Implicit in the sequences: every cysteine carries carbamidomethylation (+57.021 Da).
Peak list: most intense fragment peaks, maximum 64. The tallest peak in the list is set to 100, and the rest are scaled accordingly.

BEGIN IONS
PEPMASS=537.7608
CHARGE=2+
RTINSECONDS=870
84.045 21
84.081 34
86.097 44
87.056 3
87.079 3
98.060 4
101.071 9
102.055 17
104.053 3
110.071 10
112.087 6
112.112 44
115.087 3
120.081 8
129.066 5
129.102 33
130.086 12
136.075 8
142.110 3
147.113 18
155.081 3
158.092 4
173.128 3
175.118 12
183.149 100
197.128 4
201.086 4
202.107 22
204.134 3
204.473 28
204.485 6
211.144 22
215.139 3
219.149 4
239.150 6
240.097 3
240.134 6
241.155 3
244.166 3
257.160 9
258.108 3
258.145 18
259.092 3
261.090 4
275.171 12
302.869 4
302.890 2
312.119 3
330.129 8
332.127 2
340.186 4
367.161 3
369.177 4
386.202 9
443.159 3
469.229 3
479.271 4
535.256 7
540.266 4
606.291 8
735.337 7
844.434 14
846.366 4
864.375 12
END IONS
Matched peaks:
m/z 84.045: imm E-H2O
m/z 84.081: imm K-NH3
m/z 86.097: imm L/I
m/z 98.060: b1
m/z 101.071: imm Q
m/z 102.055: imm E
m/z 104.053: imm M
m/z 129.102: y1-H2O
m/z 130.086: y1-NH3
m/z 147.113: y1
m/z 183.149: a2
m/z 201.086: int. EA
m/z 211.144: b2
m/z 240.097: int. EQ-H2O
m/z 257.160: y2-H2O
m/z 258.108: int. EQ
m/z 258.145: y2-NH3
m/z 259.092: int. EE
m/z 261.090: int. ME
m/z 275.171: y2
m/z 312.119: int. EEA-H2O
m/z 330.129: int. EEA
m/z 332.127: int. EAM
m/z 340.186: b3
m/z 386.202: y3-H2O
m/z 469.229: b4
m/z 535.256: y4
m/z 540.266: b5
m/z 606.291: y5
m/z 735.337: y6
m/z 846.366: y7-H2O
m/z 864.375: y7
Sequence: [Delta:H(2)C(2)]-ALEEAMEQK, probability 90%
Modifications: an acetaldehyde adduct on the N-terminus
Share of listed intensity explained: 66%
Backbone bonds with an ion: 7 of 8
Protein: Myosin-9 (Myh9, Q8VDD5)
Location: 1484-1492
Taxon: Mus musculus
Observed mass: 1073.507 Da
Order taken from the database: M6-E7

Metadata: The sample was obtained from Mus musculus. Sample details: genotype: wild type; treatment: IgG control pull-down. Proteins were digested with trypsin. The measurements used Q Exactive as the mass spectrometer and HCD for fragmentation.